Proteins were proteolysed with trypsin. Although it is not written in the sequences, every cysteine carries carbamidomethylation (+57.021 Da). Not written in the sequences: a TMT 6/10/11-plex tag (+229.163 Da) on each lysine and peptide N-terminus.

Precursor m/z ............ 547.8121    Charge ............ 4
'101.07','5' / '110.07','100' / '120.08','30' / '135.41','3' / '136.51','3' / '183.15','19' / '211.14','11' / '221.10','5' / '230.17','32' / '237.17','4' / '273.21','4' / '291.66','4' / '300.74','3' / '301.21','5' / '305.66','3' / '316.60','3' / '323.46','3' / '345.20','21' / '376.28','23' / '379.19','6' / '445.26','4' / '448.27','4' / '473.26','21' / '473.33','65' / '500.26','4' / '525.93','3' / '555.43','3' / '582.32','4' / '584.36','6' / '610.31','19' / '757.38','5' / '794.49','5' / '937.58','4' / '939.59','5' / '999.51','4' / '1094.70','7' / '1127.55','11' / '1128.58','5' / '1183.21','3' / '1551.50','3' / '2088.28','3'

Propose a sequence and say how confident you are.
DQHFLEQHPLLQPK 0.99

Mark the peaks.
mz,ion
101.07,Q immonium
110.07,H immonium
120.08,F immonium
183.15,PL-CO internal
211.14,PL internal
230.17,intact tag
237.17,y_2++
305.66,b_3++
345.20,b_1+
376.28,y_1+
379.19,b_4++
445.26,a_2+
473.26,b_2+
473.33,y_2+
500.26,b_6++
582.32,a_3+
584.36,y_3-NH3+
610.31,b_3+
757.38,b_4+
999.51,b_6+
1127.55,b_7+

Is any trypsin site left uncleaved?
There are none.